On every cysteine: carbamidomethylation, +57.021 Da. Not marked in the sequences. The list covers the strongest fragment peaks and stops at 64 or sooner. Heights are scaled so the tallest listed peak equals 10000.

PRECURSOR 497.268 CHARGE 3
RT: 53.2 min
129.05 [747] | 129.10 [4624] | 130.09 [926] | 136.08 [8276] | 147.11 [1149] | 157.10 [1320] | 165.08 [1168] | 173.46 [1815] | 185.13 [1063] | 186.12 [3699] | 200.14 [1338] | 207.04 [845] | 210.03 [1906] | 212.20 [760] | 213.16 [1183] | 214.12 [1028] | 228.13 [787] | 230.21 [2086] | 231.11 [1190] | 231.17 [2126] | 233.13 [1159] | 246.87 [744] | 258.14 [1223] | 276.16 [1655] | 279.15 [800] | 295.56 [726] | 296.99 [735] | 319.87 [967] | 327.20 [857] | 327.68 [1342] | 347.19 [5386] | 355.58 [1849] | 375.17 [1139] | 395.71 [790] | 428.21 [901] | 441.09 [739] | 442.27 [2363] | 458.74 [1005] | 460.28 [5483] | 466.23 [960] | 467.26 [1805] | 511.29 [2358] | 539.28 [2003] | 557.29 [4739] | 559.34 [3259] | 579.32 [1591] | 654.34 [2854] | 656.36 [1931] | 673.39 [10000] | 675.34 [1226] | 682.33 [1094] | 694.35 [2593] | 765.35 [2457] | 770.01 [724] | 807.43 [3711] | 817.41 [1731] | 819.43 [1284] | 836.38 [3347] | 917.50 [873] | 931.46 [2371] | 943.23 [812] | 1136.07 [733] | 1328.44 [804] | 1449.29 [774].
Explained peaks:
ion	m/z
y1	147.11
y2	276.16
y3	347.19
y4	460.28
y5	559.34
y6	673.39
y8++	467.26
b2	200.14
b4	442.27
b5	557.29
b5++	279.15
b6	654.34
b6++	327.68
b7	817.41
b8	931.46
b8++	466.23
y1-H2O	129.10
y1-NH3	130.09
y2-H2O	258.14
y6-NH3	656.36
y7-NH3	819.43
y8-NH3++	458.74
b5-H2O	539.28
internal-IA	185.13
internal-NV-CO	186.12
internal-VI	213.16
internal-NV	214.12
internal-NVI	327.20
internal-PYN	375.17
immonium Y	136.08
Best hit: AKEIDPYNVIAEK (99%)
Modifications: none
Order not shown by the fragments: A1-K2, E3-I4

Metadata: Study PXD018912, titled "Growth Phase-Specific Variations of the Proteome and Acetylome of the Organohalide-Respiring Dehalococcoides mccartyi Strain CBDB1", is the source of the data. The specimen is from Dehalococcoides mccartyi CBDB1. Sample details: strain: CBDB1; material: cells; medium: carbonate-buffered synthetic medium with acetate, hydrogen and 1,2,3-trichlorobenzene. Proteins were digested with trypsin.